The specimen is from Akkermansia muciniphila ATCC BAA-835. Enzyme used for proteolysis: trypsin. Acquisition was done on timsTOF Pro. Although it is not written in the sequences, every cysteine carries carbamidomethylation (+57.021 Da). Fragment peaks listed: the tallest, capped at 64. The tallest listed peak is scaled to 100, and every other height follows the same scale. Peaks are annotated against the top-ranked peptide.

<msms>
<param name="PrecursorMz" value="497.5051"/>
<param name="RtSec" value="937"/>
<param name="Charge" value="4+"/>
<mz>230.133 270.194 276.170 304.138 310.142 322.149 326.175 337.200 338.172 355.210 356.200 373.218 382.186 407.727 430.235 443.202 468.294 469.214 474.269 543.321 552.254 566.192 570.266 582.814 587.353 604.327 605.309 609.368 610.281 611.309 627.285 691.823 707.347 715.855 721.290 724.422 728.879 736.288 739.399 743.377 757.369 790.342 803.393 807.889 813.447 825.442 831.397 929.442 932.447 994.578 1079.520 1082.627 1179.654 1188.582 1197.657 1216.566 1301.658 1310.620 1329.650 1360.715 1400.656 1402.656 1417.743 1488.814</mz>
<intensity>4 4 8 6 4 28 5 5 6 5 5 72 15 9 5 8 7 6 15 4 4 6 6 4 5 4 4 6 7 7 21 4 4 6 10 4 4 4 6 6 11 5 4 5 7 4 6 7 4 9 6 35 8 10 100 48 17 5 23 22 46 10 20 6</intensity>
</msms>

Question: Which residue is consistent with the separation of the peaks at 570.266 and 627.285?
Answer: Observed 57.019, residue mass 57.021, matched to glycine (G).

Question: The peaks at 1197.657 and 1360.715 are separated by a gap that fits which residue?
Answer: They sit 163.058 apart, and that matches tyrosine (Y) (residue mass 163.063).

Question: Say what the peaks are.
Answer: [(276.170, "y_2"), (373.218, "y_3"), (474.269, "y_4"), (587.353, "y_5"), (813.447, "y_7"), (1082.627, "y_9"), (1197.657, "y_10"), (1360.715, "y_11"), (1417.743, "y_12"), (322.149, "b_3"), (469.214, "b_4"), (570.266, "b_5"), (627.285, "b_6"), (790.342, "b_7"), (1400.656, "b_12"), (757.369, "b_13++"), (807.889, "b_14++"), (355.210, "y_3-H2O"), (1179.654, "y_10-H2O"), (304.138, "b_3-H2O"), (552.254, "b_5-H2O"), (691.823, "b_12-H2O++"), (270.194, "internal LR"), (382.186, "internal PHF"), (443.202, "internal HFTG")]

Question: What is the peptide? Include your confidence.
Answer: SPHFTGYDLRPELTPTR
Match confidence: 0.99